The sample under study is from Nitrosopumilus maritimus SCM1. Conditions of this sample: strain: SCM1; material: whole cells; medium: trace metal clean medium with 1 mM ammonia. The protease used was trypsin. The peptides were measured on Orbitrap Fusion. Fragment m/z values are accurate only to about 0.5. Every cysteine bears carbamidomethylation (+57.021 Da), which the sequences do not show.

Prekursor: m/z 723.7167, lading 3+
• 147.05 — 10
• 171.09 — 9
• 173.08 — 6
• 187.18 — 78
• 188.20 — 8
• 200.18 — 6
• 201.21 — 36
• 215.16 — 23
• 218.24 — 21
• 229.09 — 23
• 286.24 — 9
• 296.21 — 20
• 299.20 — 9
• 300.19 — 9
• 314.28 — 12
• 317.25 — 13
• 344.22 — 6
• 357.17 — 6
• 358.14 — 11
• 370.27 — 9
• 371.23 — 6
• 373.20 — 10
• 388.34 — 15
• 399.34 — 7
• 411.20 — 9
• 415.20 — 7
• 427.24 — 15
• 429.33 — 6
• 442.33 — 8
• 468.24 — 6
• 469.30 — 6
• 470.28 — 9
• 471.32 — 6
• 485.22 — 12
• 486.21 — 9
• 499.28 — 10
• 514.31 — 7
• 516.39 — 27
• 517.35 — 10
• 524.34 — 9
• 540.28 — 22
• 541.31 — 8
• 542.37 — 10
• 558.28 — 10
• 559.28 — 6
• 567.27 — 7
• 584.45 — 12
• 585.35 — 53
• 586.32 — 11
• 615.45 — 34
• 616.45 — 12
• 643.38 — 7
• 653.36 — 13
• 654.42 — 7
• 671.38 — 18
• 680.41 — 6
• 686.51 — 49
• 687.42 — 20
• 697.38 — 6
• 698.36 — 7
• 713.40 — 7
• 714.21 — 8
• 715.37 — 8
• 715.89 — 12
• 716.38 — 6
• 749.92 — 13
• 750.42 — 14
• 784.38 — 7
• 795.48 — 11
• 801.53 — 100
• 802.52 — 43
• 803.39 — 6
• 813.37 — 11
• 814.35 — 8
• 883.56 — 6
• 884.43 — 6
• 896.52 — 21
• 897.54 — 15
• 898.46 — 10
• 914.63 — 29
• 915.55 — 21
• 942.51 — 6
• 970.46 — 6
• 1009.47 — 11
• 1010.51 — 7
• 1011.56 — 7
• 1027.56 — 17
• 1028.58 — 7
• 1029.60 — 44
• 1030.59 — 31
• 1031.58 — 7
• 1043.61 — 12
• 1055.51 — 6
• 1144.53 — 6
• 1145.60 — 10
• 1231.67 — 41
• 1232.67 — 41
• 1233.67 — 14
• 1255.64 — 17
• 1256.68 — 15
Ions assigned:
147.05 → y1
218.24 → y2
317.25 → y3
388.34 → y4
516.39 → y5
615.45 → y6
686.51 → y7
801.53 → y8
914.63 → y9
1029.60 → y10
749.92 → y15^2
201.21 → b2
314.28 → b3
427.24 → b4
542.37 → b5
671.38 → b6
883.56 → b8
970.46 → b9
1027.56 → b10
1255.64 → b12
200.18 → y2-H2O
370.27 → y4-H2O
296.21 → b3-H2O
524.34 → b5-H2O
653.36 → b6-H2O
286.24 → a3
399.34 → a4
942.51 → a9
517.35 → y5 13C
616.45 → y6 13C
687.42 → y7 13C
802.52 → y8 13C
915.55 → y9 13C
1030.59 → y10 13C
1256.68 → b12 13C
Top hit: ISILDEPDSGLDIDAVQAVAK
Estimated probability: 0.99
Precursor error: +3.2 ppm
Share of listed intensity explained: 48%
Bonds covered: 18 of 20
Source protein: FeS assembly ATPase SufC (Nmar_0516, A9A1Z9)
Precursor neutral mass: 2168.128 Da
Order not fixed by the main ion series: I1-S2, P7-D8